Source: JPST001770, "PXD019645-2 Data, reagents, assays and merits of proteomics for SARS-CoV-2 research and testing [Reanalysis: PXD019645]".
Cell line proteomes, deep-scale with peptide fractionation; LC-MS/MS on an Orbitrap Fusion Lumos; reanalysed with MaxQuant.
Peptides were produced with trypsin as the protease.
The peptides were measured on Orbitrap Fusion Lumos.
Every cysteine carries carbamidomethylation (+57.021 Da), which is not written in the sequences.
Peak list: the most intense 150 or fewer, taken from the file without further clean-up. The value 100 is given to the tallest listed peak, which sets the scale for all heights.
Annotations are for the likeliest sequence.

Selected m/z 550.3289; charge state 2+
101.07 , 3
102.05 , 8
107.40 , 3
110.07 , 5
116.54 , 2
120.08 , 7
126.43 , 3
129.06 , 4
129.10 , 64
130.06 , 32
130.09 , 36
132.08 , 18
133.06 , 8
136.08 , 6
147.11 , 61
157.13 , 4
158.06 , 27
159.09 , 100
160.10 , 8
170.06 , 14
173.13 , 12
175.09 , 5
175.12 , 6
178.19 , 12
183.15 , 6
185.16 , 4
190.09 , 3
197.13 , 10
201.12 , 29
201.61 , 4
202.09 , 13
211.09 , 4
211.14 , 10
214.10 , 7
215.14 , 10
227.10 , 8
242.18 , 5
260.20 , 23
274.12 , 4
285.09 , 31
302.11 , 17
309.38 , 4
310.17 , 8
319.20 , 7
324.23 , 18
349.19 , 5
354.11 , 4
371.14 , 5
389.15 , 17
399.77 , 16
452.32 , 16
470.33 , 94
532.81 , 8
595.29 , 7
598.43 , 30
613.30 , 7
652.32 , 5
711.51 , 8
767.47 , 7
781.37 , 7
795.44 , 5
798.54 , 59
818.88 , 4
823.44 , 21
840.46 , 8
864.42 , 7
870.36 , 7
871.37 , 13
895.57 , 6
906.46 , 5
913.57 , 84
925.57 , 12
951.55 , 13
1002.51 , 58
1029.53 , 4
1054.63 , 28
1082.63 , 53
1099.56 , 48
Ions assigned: 147.11 -> y1 +K, 260.20 -> y2 +L, 470.33 -> y4 +PL, 598.43 -> y5 +K, 711.51 -> y6 +I, 798.54 -> y7 +S, 399.77 -> y7^2, 913.57 -> y8 +D, 302.11 -> b2 +WD, 389.15 -> b3 +S, 840.46 -> b7, 129.10 -> y1-H2O, 130.09 -> y1-NH3, 242.18 -> y2-H2O, 452.32 -> y4-H2O, 371.14 -> b3-H2O, 613.30 -> b5-NH3, 823.44 -> b7-NH3, 274.12 -> a2, 173.13 -> int(SI-CO), 183.15 -> int(PL-CO), 201.12 -> int(SI), 211.14 -> int(PL), 324.23 -> int(PLL), 159.09 -> imm W, 160.10 -> imm W iso1
Sequence: WDSIKPLLK
Assignment confidence: 99%
PTMs: none
Monoisotopic mass: 1098.6437 Da
Bonds covered: 7 of 8